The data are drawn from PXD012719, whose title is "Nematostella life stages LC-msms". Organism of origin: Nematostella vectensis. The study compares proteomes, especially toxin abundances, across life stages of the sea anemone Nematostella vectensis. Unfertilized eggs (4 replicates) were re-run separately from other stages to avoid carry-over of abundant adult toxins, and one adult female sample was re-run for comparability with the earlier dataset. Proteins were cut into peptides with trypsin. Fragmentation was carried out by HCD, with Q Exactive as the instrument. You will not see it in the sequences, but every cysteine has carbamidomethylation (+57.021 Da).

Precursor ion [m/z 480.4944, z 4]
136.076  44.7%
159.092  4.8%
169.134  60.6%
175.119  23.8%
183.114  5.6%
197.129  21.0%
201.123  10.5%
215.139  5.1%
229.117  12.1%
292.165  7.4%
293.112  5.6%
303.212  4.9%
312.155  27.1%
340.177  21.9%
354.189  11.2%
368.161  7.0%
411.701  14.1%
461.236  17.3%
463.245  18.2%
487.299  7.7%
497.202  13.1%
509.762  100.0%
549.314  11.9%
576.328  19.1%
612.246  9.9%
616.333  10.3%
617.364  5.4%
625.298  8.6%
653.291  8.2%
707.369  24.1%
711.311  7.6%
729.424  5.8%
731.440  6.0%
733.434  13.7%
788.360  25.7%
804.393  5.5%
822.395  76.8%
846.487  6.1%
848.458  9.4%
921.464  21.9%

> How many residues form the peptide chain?
Residue count: 15.

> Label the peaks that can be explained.
* 175.119 = y1
* 303.212 = y2
* 463.245 = y3
* 576.328 = y4
* 707.369 = y5
* 354.189 = y5++
* 822.395 = y6
* 411.701 = y6++
* 921.464 = y7
* 461.236 = y7++
* 509.762 = y8++
* 340.177 = y8+++
* 292.165 = b2
* 788.360 = b6
* 804.393 = y6-H2O
* 169.134 = int. PV-CO
* 197.129 = int. PV
* 293.112 = int. YE
* 312.155 = int. PVD
* 368.161 = int. FGY
* 497.202 = int. FGYE
* 136.076 = imm(Y)

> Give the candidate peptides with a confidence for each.
YKFGYEIPVDMLCKR - high

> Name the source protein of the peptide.
Proteasome subunit alpha type (NEMVEDRAFT_v1g238636, A7RIX7), residues 103 to 117.

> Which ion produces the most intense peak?
At m/z 509.762: y8++, corresponding to the last 8 residues (PVDMLCKR), charge 2+.

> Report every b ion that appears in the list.
b2 and b6.